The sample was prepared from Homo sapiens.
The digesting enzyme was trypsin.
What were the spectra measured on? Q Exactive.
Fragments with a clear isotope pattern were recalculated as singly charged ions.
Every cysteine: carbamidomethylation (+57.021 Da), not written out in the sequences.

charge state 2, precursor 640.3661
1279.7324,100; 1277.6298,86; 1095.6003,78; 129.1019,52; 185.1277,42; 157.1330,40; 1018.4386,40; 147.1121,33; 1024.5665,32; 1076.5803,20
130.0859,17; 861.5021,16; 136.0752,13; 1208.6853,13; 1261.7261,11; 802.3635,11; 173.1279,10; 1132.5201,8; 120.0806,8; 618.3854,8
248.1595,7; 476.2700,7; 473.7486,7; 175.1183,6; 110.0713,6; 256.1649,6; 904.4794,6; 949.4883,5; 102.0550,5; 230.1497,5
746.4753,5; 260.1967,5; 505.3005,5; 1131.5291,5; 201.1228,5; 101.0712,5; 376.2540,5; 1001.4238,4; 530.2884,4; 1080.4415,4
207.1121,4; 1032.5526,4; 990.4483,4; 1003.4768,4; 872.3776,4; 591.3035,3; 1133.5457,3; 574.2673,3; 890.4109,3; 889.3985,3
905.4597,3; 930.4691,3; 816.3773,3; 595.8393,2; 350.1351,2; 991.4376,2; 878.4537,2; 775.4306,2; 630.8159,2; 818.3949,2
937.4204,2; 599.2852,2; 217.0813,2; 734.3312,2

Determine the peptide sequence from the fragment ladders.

Precursor neutral mass is 1278.718 Da (m/z 640.3661, charge state 2+).

Take water plus a proton (19.018) as the start and read the y series from the C-terminus:
y1 147.1121: +128.0943 = K
y2 248.1595: +101.0474 = T
y3 376.2540: +128.0945 = K
y4 505.3005: +129.0465 = E
y5 618.3854: +113.0849 = L/I
y6 746.4753: +128.0899 = K
y7 861.5021: +115.0268 = D
y8 1024.5665: +163.0644 = Y
y9 1095.6003: +71.0338 = A
y10 1208.6853: +113.0850 = L/I
Step from the final y ion to the whole peptide (MH+): 71.04 = A

Starting from a proton (1.007), the b series reads from the N-terminus:
b2 185.1277: +184.1204 = perhaps A + L/I (order unknown)
b3 256.1649: +71.0372 = A
b 775.4306: +519.2657 = an unresolved gap
b 904.4794: +129.0488 = E
The last b ion falls 357.23 short of MH+ minus water, which corresponds to an unresolved gap

The peptide in the match is ALAYDKLEKTK, at 1278.718 Da by calculation. The ladders do not distinguish L from I.

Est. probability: 0.99
Ions assigned: 102.0550 immonium E, 129.1019 y1-18, 130.0859 y1-17, 136.0752 immonium Y, 147.1121 y1, 157.1330 a2, 185.1277 b2, 230.1497 y2-18, 248.1595 y2, 256.1649 b3, 350.1351 int AYD, 376.2540 y3, 505.3005 y4, 595.8393 y10-18^2, 618.3854 y5, 746.4753 y6, 775.4306 b7, 861.5021 y7, 904.4794 b8, 1024.5665 y8, 1095.6003 y9, 1208.6853 y10